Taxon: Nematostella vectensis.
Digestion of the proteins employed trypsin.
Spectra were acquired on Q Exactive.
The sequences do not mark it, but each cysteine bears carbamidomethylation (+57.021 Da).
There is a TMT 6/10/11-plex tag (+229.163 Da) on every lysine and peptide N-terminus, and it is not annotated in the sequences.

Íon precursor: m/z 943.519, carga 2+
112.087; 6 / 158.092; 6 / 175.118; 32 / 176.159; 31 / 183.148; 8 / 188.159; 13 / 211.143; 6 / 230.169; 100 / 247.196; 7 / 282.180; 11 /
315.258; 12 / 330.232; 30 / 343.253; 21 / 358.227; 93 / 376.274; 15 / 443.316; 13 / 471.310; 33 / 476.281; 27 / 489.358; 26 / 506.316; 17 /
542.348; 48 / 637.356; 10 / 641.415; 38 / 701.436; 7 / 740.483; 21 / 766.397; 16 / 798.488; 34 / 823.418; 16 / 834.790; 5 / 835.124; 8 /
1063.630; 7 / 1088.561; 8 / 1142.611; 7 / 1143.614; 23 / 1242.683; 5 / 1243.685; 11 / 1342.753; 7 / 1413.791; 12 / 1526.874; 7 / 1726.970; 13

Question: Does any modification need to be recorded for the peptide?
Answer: No, there is none to report.

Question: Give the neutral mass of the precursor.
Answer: The m/z less the proton mass (1.00728), all multiplied by 2, is 1885.023 Da.

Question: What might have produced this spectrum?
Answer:
- IYMEGPPAPPDIK | 90%

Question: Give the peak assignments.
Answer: 376.274: y1 | 489.358: y2 | 701.436: y4 | 798.488: y5 | 1063.630: y8 | 343.253: b1 | 506.316: b2 | 637.356: b3 | 766.397: b4 | 823.418: b5 | 1088.561: b8 | 315.258: a1 | 230.169: cleaved tag

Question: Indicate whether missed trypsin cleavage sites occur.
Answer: Missed sites: 0.

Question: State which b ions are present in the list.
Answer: b1, b2, b3, b4, b5 and b8.